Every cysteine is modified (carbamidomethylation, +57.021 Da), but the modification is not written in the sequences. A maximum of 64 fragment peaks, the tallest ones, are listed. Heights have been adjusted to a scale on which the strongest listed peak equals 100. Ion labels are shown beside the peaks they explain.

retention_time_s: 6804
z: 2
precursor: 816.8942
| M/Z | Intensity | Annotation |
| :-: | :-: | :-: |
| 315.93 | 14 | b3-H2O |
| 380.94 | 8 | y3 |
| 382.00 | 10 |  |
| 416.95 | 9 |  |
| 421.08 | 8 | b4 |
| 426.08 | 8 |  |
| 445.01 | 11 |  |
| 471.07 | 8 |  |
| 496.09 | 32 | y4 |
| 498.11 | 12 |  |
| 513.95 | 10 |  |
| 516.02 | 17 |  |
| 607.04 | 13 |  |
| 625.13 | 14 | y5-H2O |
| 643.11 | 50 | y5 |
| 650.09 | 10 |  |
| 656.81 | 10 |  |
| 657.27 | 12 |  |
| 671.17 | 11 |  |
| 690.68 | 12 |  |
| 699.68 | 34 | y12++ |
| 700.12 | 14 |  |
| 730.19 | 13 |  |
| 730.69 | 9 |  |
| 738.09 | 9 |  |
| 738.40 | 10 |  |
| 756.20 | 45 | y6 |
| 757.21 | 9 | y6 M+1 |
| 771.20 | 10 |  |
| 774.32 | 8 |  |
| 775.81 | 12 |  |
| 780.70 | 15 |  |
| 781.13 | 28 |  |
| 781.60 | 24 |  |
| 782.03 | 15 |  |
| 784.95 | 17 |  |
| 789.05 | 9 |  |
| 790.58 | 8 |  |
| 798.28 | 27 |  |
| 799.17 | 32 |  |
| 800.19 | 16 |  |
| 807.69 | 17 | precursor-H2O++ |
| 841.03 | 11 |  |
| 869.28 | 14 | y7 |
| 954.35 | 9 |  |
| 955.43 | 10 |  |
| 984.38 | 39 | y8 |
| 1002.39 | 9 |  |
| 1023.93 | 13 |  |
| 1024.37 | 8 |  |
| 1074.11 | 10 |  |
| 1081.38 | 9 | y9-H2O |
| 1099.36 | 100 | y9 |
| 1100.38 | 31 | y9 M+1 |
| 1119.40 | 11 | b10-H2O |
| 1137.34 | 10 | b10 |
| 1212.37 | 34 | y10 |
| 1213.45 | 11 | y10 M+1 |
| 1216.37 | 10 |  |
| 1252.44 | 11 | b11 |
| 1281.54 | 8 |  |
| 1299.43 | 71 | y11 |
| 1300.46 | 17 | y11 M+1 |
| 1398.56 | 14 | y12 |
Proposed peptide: FSVSLDDLLM(+15.99)DFSK - 99%
Error: -0.9 ppm | Explained intensity: 54% | Backbone bonds with an ion: 10 of 13 | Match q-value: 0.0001

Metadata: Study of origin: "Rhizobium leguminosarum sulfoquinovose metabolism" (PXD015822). Sample organism: Rhizobium cf. leguminosarum. Recorded for this sample: material: whole cell lysate; treatment: sulfoquinovose. Digestion was done with trypsin. The spectra come from LTQ Orbitrap Elite, and fragmentation was by CID. Fragment tolerance: 0.5 m/z.